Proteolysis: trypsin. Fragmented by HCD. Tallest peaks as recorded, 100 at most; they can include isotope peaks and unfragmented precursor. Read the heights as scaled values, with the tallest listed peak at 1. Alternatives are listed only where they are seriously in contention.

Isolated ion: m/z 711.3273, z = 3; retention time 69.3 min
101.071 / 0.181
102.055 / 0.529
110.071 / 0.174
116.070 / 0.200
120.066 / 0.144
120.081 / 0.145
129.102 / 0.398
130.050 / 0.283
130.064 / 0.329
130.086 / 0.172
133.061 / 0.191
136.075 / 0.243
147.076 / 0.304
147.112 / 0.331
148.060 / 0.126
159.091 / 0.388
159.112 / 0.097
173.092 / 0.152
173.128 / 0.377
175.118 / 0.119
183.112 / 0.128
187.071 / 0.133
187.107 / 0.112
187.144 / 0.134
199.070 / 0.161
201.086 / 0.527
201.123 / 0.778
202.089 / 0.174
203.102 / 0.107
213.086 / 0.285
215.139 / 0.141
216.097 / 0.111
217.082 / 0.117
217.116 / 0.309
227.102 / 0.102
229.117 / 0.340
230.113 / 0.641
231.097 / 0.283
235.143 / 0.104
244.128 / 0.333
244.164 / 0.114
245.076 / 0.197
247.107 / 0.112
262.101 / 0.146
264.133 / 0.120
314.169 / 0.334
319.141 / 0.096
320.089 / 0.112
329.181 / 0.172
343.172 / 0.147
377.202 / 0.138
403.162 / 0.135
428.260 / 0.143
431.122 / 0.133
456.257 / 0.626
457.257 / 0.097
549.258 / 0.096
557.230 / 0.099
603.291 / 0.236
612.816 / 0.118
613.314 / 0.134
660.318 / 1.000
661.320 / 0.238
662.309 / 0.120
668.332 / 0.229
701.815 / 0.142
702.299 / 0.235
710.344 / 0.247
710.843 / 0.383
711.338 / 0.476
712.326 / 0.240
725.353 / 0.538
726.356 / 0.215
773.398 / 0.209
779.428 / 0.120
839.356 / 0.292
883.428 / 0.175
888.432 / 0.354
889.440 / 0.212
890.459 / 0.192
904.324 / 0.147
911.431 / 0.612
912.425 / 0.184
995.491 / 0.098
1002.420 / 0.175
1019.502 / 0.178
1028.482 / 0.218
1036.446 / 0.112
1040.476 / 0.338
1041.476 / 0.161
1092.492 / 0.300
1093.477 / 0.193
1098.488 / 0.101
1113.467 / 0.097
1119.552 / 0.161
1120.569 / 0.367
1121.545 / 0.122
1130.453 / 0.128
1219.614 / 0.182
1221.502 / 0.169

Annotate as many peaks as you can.
y1 +K at 147.112 | y3 +TE at 377.202 | y5 +PE at 603.291 | y6 +G at 660.318 | y7 +I at 773.398 | y8 +D at 888.432 | y10 +GM(+15.99) at 1092.492 | y11 +E at 1221.502 | b3 +RGE at 343.172 | b4 +I at 456.257 | b6 +PD at 668.332 | b7 +G at 725.353 | b8 +W at 911.431 | b9 +E at 1040.476 | b10^2+ +G at 549.258 | y1-H2O at 129.102 | y1-NH3 at 130.086 | y10-CH4SO at 1028.482 | a4 at 428.260 | int. GM(+15.99)D at 320.089 | imm. E at 102.055 | imm. W at 159.091 | b4 isotope at 457.257 | y6 isotope at 661.320 | b7 isotope at 726.356 | y8 isotope at 889.440 | b9 isotope at 1041.476

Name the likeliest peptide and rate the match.
1. RGEIPDGWEGM(+15.99)DIGPETEK [99%]

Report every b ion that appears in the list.
b3, b4, b6, b7, b8, b9 and b10.